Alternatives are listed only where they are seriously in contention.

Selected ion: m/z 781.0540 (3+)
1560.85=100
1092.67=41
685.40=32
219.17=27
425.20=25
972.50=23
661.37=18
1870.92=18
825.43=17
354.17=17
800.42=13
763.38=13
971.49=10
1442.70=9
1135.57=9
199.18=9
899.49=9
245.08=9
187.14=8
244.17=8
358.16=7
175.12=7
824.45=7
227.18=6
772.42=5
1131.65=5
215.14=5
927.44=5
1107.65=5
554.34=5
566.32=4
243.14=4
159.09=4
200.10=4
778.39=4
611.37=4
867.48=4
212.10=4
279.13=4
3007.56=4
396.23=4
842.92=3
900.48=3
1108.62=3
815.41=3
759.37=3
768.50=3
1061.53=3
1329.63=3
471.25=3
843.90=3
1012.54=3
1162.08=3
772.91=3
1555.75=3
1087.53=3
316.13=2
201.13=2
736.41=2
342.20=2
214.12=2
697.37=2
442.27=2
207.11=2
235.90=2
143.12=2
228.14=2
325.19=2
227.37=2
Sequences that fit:
1. EDLIWELLNQAQEHFGKDK(fo) (long shot, 25%)
2. EDLIWELLNQAQEHFGK(fo)DK (long shot, 15%)
These differ only in where the modification sits.
Observed mass: 2340.140 Da
Assigned peaks (top candidate): 759.37 y6+, 1087.53 y9+, 1329.63 y11+, 1442.70 y12+, 778.39 y13++, 842.92 y14++, 1870.92 y15+, 245.08 b2+, 358.16 b3+, 471.25 b4+, 1012.54 b8+, 927.44 y15-NH3++, 159.09 W immonium

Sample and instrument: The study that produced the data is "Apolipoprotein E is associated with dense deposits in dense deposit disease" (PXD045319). Sample source (organism): Homo sapiens. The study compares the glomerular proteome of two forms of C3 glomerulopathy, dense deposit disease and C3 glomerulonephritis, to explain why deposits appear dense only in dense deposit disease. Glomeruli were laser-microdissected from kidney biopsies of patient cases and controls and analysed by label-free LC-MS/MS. Sample details: material: laser-microdissected glomeruli (FFPE kidney biopsy); clinical group: C3 glomerulonephritis. Proteins were digested with trypsin.